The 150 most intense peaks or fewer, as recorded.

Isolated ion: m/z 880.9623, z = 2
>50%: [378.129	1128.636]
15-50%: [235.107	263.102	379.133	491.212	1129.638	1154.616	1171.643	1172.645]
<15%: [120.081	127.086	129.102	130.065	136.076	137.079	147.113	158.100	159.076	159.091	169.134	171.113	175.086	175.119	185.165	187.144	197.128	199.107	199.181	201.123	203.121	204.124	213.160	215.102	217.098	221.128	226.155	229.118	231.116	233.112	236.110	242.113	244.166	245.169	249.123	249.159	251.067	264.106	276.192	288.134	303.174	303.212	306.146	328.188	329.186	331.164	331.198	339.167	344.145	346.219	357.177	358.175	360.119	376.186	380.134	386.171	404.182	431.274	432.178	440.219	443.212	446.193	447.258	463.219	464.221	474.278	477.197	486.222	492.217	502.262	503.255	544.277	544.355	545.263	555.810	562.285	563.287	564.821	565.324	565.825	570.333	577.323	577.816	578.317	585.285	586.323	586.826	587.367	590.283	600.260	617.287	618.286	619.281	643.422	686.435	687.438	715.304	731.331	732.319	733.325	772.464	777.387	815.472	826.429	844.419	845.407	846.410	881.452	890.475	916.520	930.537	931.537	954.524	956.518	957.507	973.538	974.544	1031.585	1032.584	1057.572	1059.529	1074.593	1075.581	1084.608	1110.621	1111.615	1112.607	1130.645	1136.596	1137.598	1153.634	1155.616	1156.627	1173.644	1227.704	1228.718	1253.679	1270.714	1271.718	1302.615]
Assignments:
120.08 → immonium F
159.08 → int. TG
169.13 → int. VP-CO
171.11 → int. PT-CO
175.12 → y1
185.17 → int. LV-CO
197.13 → int. VP
199.11 → int. PT
201.12 → int. DL-CO
213.16 → int. LV
229.12 → int. DL
235.11 → a2
236.11 → a2 13C
263.10 → b2
264.11 → b2 13C
328.19 → int. DLV
346.22 → y2
357.18 → int. PTGT
360.12 → b3-H2O
376.19 → int. FDL
378.13 → b3
379.13 → b3 13C
380.13 → b3 13C2
463.22 → a4
464.22 → a4 13C
474.28 → y3
486.22 → int. PTGTE
491.21 → b4
492.22 → b4 13C
562.29 → a5
563.29 → a5 13C
570.33 → y4-NH3
577.32 → y10-H2O^2
577.82 → y10-NH3^2
578.32 → y10-NH3^2 13C
585.29 → int. PTGTEV
586.32 → y10^2
586.83 → y10^2 13C
587.37 → y4
590.28 → b5
686.44 → y5
687.44 → y5 13C
815.47 → y6
845.41 → b8
846.41 → b8 13C
916.52 → y7
956.52 → y8-NH3
973.54 → y8
974.54 → y8 13C
1057.57 → y9-NH3
1074.59 → y9
1153.63 → y10-H2O
1154.62 → y10-NH3
1155.62 → y10-NH3 13C
1156.63 → y10-NH3 13C2
1171.64 → y10
1172.65 → y10 13C
1173.64 → y10 13C2
1253.68 → y11-NH3
1270.71 → y11
1271.72 → y11 13C
Top hit: DFDLVPTGTEVLQK[+43.0058]R 0.90
PTMs: carbamylation on K14
Elemental formula: C77H125N21O26
Error: -0.2 ppm
Bonds covered: 13 of 14
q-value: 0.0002
Protein match: 5'-3' exoribonuclease 1 (PTSG_06722, F2UEL5)
Species: Salpingoeca rosetta
Observed mass: 1759.910 Da

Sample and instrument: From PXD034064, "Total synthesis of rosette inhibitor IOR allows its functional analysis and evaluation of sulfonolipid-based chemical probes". The enzyme used for digestion was trypsin.